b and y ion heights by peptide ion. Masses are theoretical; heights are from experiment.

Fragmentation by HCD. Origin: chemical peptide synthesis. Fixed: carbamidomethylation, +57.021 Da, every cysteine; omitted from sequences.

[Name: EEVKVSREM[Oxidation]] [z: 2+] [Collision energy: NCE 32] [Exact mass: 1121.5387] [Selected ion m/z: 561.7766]
m/z (Th)  Relative  ion
166.053  0.10  y1
259.092  0.62  b2
295.096  0.02  y2
358.161  0.07  b3
383.200  0.26  y6^2
414.732  0.03  b7^2
432.734  0.33  y7^2
451.197  0.04  y3
479.254  0.09  b8^2
486.256  0.02  b4
497.255  0.08  y8^2
538.229  0.68  y4
585.324  0.06  b5
637.297  1.00  y5
765.392  0.57  y6
828.457  0.02  b7
864.461  0.20  y7
957.500  0.03  b8

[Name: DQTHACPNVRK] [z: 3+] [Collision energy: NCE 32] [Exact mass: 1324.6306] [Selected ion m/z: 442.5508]
m/z (Th)  Relative  ion
244.093  0.50  b2
307.193  0.33  y5^2
491.256  0.57  y8^2
516.325  0.29  y4
541.780  0.76  y9^2
613.378  1.00  y5
773.409  0.29  y6
844.446  0.52  y7

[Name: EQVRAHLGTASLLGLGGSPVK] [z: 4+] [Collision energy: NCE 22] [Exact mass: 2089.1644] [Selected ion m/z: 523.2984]
m/z (Th)  Relative  ion
147.113  0.02  y1
272.658  0.02  y6^2
329.200  0.12  y7^2
343.234  0.03  y3
357.711  0.10  y8^2
414.253  0.06  y9^2
430.266  0.01  y4
459.593  0.06  b13^3
478.600  0.14  b14^3
487.287  0.14  y5
516.295  0.03  b15^3
532.286  0.04  b10^2
535.302  0.05  b16^3
544.309  0.90  y6
575.802  0.19  b11^2
632.344  0.67  b12^2
657.393  0.10  y7
688.886  0.27  b13^2
714.414  0.40  y8
717.397  1.00  b14^2
827.499  0.02  y9

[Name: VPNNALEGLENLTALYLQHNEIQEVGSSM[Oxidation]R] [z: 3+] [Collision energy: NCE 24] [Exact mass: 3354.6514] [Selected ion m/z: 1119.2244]
m/z (Th)  Relative  ion
425.214  0.08  b4
496.251  0.24  b5
553.240  0.16  y5
609.336  0.18  b6
652.308  0.09  y6
701.823  0.08  y12^2
738.378  0.19  b7
781.351  0.09  y7
822.394  0.10  y14^2
903.926  0.15  y15^2
995.986  0.13  y17^2
1037.526  0.07  b10
1046.047  0.07  b19^2
1046.510  0.15  y18^2
1103.052  0.13  y19^2
1103.069  0.13  b20^2
1160.073  0.17  y20^2
1167.590  0.07  b21^2
1224.595  0.26  y21^2
1265.579  0.08  y11
1281.137  0.12  y22^2
1309.648  1.00  y23^2
1374.169  0.71  y24^2
1430.711  0.62  y25^2
1430.727  0.62  b26^2
1466.229  0.23  y26^2
1523.251  0.07  y27^2
1580.272  0.15  y28^2

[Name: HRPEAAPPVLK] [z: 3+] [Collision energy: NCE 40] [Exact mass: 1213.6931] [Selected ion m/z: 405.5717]
m/z (Th)  Relative  ion
147.113  0.31  y1
260.197  0.13  y2
260.635  0.11  b4^2
277.189  0.01  y5^2
294.167  0.12  b2
296.154  0.13  b5^2
331.672  1.00  b6^2
359.265  0.01  y3
380.198  0.69  b7^2
391.220  0.01  b3
428.725  0.10  b8^2
456.318  0.09  y4
520.263  0.10  b4
553.371  0.10  y5
591.300  0.15  b5
662.337  0.78  b6
955.511  0.01  b9